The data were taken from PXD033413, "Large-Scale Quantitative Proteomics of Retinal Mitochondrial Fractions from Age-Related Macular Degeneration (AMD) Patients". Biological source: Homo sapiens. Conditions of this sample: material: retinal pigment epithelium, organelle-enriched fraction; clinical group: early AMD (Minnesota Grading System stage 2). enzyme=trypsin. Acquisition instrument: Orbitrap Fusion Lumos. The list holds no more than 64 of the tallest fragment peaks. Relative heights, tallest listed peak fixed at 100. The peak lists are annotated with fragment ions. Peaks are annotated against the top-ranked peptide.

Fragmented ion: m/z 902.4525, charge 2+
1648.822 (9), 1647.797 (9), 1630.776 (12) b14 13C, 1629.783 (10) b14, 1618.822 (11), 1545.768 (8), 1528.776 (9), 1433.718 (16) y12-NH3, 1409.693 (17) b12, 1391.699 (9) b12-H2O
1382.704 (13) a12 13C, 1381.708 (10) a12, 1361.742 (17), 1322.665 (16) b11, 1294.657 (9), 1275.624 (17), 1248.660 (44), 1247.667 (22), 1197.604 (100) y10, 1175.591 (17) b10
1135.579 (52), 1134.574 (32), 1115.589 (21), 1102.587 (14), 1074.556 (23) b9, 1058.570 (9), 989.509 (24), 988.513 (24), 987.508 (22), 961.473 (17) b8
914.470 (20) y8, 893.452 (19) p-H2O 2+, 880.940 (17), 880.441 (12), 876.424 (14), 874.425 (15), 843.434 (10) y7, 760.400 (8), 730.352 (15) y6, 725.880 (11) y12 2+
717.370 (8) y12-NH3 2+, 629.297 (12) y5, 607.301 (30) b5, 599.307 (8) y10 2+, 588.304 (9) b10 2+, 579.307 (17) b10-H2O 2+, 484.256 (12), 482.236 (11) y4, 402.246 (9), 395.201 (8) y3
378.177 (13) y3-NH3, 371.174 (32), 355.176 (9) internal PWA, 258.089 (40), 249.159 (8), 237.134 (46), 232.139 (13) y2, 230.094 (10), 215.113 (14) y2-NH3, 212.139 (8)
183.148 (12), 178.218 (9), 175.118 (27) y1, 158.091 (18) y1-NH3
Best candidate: C[+39.9949]PLPRPWALTFSYGR (70%) / none of these (30%)